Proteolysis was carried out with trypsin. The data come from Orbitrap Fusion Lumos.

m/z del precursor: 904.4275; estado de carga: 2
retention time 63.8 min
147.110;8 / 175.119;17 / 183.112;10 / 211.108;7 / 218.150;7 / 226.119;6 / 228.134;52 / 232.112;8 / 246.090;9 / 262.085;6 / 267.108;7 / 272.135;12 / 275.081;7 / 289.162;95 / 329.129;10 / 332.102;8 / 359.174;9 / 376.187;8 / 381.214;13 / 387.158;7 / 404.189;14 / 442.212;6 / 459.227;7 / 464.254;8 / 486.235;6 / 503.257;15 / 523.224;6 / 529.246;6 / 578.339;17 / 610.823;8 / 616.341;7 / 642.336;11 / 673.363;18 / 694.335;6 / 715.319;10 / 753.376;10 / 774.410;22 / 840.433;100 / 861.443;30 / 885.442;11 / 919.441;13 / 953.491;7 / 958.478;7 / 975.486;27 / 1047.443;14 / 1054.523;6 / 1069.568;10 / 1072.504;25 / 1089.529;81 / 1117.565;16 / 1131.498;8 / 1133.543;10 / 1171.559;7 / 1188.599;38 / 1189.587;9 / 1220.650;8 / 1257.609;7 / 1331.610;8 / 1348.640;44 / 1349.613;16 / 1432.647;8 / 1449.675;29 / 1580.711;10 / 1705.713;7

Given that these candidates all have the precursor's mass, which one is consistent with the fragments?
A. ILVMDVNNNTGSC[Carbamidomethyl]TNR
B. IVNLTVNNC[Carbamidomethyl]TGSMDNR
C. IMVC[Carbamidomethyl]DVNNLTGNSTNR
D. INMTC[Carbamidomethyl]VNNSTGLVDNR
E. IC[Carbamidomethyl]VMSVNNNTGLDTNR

D
The counts of b and y ions that match are 3 for A, 3 for B, 4 for C, 16 for D and 2 for E.

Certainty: 99%
Annotated peaks: 289.162 = y2 | 1089.529 = y10 | 228.134 = b2 | 1348.640 = y12 | 1188.599 = y11 | 861.443 = y8 | 1449.675 = y13 | 975.486 = y9 | 1072.504 = y10-17 | 774.410 = y7 | 673.363 = y6 | 175.119 = y1 | 503.257 = y4 | 404.189 = y3 | 272.135 = y2-17 | 1580.711 = y14 | 246.090 = NM internal | 359.174 = b3 | 1331.610 = y12-17 | 1432.647 = y13-17 | 211.108 = b2-17 | 387.158 = y3-17 | 616.341 = y5 | 442.212 = b4-18 | 262.085 = TC[Carbamidomethyl] internal | 486.235 = y4-17